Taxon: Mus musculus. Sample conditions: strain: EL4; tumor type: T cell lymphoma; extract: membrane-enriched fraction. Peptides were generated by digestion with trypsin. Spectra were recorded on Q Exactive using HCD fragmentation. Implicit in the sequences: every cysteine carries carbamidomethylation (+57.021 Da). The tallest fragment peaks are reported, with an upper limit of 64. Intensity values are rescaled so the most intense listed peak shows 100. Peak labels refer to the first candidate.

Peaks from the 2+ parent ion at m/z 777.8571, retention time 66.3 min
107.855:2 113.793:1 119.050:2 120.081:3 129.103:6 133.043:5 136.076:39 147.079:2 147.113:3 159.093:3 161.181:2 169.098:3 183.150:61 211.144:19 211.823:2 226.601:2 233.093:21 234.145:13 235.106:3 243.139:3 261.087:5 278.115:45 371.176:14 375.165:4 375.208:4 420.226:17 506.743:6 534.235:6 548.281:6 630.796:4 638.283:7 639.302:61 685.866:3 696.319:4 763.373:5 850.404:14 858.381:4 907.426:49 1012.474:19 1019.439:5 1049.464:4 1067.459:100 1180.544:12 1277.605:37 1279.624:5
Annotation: y1-H2O (129.103); immonium C(cam) (133.043); immonium Y (136.076); y1 (147.113); immonium W (159.093); int PI-CO (183.150); int PI (211.144); y2 (234.145); b2-NH3 (261.087); b2 (278.115); int PIC (371.176); b3 (375.165); y3 (420.226); y9++ (534.235); y4 (548.281); y11-NH3++ (630.796); y11++ (639.302); y12++ (696.319); y6 (763.373); y7 (850.404); y8 (907.426); y9-H2O (1049.464); y9 (1067.459); y10 (1180.544); y11 (1277.605)
Possible identities:
* YNPICGSSQQWSK (99%)
Precursor error: +4.1 ppm; Matched intensity: 84%; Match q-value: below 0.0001; From protein: Cytokine receptor common subunit gamma (Il2rg, P34902); Neutral mass: 1553.700 Da